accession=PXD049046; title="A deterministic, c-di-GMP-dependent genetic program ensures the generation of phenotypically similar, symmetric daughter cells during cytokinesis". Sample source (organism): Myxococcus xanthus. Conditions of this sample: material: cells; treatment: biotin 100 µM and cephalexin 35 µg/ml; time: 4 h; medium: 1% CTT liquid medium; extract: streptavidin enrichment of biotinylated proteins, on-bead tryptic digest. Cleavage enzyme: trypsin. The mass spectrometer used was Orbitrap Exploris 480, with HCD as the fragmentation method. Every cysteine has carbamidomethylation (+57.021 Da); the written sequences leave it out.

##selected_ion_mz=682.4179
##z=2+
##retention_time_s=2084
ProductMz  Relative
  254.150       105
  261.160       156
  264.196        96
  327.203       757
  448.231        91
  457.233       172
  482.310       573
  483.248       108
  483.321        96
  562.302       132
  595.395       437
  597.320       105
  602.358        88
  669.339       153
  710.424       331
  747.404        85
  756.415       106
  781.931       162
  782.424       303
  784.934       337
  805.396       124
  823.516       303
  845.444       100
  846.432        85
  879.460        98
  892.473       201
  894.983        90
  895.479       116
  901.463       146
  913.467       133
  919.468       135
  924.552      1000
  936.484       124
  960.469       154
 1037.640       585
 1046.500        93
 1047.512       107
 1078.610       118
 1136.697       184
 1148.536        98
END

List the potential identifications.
{"LNVITIDLPPLR": 0.99}

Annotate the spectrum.
327.203 (b3), 482.310 (y4), 595.395 (y5), 710.424 (y6), 924.552 (y8), 1037.640 (y9), 1136.697 (y10)

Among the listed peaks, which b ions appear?
b3.